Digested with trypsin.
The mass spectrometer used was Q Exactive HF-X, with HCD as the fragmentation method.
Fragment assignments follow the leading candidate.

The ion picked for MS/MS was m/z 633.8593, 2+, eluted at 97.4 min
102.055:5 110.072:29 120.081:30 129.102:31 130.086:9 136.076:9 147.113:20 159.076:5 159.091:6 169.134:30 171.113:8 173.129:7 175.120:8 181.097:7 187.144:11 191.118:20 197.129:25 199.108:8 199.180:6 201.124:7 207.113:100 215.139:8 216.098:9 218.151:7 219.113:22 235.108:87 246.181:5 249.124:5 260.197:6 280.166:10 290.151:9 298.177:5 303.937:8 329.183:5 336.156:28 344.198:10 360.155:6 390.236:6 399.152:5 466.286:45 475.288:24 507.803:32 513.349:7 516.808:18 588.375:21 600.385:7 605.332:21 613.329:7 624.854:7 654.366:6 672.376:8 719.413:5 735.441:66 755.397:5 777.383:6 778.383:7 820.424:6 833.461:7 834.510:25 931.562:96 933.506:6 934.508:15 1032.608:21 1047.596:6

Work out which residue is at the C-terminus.
Lysine, K.

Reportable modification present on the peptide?
None.

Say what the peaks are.
120.08 (imm. F); 129.10 (y1-H2O); 130.09 (y1-NH3); 147.11 (y1); 159.08 (internal SA); 169.13 (internal PV-CO); 171.11 (internal LG); 181.10 (internal TP-H2O); 197.13 (internal PV); 199.11 (internal TP); 207.11 (a2); 216.10 (internal GSA); 235.11 (b2); 249.12 (internal FT); 260.20 (y2); 280.17 (internal TPV-H2O); 298.18 (internal TPV); 329.18 (internal LGSA); 336.16 (b3); 344.20 (internal PVF); 466.29 (y9++); 475.29 (y5); 507.80 (y10-H2O++); 516.81 (y10++); 588.38 (y6); 624.85 (precursor-H2O++); 735.44 (y7); 834.51 (y8); 931.56 (y9); 1032.61 (y10)

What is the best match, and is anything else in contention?
SFTPVFLGSALK, near certain

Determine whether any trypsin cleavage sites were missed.
None were missed.

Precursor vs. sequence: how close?
theoretical_mz=633.8583; error=+1.6 ppm.

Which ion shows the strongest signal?
m/z 207.113 is due to a2, that is, the first 2 residues (SF), charge 1+, minus CO.